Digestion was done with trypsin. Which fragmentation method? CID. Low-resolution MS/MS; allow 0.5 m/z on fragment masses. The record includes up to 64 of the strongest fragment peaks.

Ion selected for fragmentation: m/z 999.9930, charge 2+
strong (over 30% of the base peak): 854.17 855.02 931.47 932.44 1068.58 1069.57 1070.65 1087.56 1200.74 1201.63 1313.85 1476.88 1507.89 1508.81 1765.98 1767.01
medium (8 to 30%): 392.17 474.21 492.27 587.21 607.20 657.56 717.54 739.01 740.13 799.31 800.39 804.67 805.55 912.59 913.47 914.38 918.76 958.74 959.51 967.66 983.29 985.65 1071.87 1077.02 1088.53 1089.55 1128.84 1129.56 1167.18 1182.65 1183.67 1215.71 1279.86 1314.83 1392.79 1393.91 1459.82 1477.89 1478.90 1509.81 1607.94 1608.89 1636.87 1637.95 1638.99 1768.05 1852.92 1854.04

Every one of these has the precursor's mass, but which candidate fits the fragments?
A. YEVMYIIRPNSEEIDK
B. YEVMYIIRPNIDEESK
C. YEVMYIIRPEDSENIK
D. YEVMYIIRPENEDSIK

Answer: B
The number of matched b and y ions is 17 for A, 23 for B, 16 for C and 16 for D.

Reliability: confident, 99%
Interpreted peaks: 492.27 is y4, 607.20 is y5, 931.47 is y8, 1087.56 is y9, 1200.74 is y10, 1313.85 is y11, 657.56 is y11++, 1476.88 is y12, 739.01 is y12++, 1607.94 is y13, 804.67 is y13++, 854.17 is y14++, 918.76 is y15++, 392.17 is b3, 799.31 is b6, 912.59 is b7, 1068.58 is b8, 1279.86 is b10, 1392.79 is b11, 1507.89 is b12, 1636.87 is b13, 1765.98 is b14, 1852.92 is b15, 474.21 is y4-H2O, 913.47 is y8-H2O, 1182.65 is y10-H2O, 1459.82 is y12-NH3, 800.39 is b6 iso1, 914.38 is y8-H2O iso1, 932.44 is y8 iso1, 1069.57 is b8 iso1, 1088.53 is y9 iso1, 1201.63 is y10 iso1, 1314.83 is y11 iso1, 1393.91 is b11 iso1, 1477.89 is y12 iso1, 1508.81 is b12 iso1, 1608.89 is y13 iso1, 1637.95 is b13 iso1, 1767.01 is b14 iso1, 1854.04 is b15 iso1